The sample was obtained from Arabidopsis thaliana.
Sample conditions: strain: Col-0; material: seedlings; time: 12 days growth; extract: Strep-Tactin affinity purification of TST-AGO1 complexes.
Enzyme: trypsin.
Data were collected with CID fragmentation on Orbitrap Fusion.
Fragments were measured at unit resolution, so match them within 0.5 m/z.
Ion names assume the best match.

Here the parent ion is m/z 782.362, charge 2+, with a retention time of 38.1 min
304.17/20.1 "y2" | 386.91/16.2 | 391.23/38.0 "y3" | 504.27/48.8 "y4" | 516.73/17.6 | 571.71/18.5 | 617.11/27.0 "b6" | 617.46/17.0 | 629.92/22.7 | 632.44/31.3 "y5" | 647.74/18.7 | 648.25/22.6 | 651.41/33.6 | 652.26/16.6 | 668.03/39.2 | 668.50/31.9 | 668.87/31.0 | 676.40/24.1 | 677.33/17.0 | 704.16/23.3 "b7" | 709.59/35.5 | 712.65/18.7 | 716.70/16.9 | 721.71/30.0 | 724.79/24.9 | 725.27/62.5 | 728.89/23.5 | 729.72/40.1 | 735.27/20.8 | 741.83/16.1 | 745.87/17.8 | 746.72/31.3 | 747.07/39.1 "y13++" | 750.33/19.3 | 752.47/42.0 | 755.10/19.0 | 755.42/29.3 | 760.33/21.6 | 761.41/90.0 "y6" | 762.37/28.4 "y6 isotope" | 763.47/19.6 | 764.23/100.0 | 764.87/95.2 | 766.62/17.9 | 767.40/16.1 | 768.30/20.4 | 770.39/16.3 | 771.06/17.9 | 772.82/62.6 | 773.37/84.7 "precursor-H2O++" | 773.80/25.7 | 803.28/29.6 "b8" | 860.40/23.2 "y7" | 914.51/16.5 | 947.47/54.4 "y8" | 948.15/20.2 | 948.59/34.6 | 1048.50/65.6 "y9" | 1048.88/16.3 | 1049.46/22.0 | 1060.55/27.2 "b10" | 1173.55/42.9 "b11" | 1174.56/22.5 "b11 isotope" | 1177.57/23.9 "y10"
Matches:
  AGEEETSVEQLSER, 99%
Modified residues: none | Bonds covered: 10 of 13 | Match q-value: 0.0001 | Residues whose order the peaks leave open: G2-E4, E13-R14